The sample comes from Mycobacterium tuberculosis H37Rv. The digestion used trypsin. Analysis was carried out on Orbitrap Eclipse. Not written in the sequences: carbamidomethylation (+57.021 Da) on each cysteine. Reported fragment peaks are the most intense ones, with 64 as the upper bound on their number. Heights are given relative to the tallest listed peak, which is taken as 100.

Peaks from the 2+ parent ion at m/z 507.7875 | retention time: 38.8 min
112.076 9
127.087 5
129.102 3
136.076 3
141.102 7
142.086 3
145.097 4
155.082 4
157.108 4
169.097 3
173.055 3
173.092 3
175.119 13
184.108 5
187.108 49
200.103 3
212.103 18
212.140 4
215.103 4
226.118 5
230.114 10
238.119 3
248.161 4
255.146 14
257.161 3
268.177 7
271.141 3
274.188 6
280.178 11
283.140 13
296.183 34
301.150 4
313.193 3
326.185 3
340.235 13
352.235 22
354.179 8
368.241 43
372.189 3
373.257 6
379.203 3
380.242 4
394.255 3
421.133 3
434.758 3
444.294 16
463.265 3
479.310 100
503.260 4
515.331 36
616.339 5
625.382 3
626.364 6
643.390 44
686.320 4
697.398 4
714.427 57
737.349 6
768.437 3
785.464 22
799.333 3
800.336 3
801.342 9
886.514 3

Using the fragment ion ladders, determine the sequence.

Since the precursor at m/z 507.7875 has charge 2+, its neutral mass is 1013.560 Da.

The y series is read from the C-terminus and starts from water plus a proton (19.018):
y1 175.119: +156.101 = R
y2 274.188: +99.069 = V
y3 373.257: +99.069 = V
y4 444.294: +71.037 = A
y5 515.331: +71.037 = A
y6 643.390: +128.059 = Q
y7 714.427: +71.037 = A
y8 785.464: +71.037 = A
y9 886.514: +101.050 = T
Interval from the last y ion to the full peptide (MH+): 128.05 = perhaps Q, or A + G (order unknown)

The b ladder begins at 1.007 (a proton) and is read from the N-terminus:
b ion 230.114: +229.107 = perhaps Q + T (order unknown)
b ion 301.150: +71.036 = A
b ion 372.189: +71.039 = A

These steps get as far as {128.05}TAAQAAVVR, leaving the gaps open.

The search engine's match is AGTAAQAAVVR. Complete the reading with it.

The gap of 128.05 is AG, calculated 128.059.
Peptide mass: 1013.562 Da (calculated).

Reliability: 0.99
What each peak is: y7 (714.427), y6 (643.390), y5 (515.331), y8 (785.464), b3-H2O (212.103), y4 (444.294), y1 (175.119), b4-H2O (283.140), b3 (230.114), b5-H2O (354.179), y6-NH3 (626.364), y3 (373.257), y2 (274.188), y7-NH3 (697.398), y1-H2O (157.108), b4 (301.150), b5 (372.189), y10-H2O 2+ (463.265), internal AAQ (271.141), y9-H2O 2+ (434.758), y8-NH3 (768.437), y9 (886.514), y2-NH3 (257.161)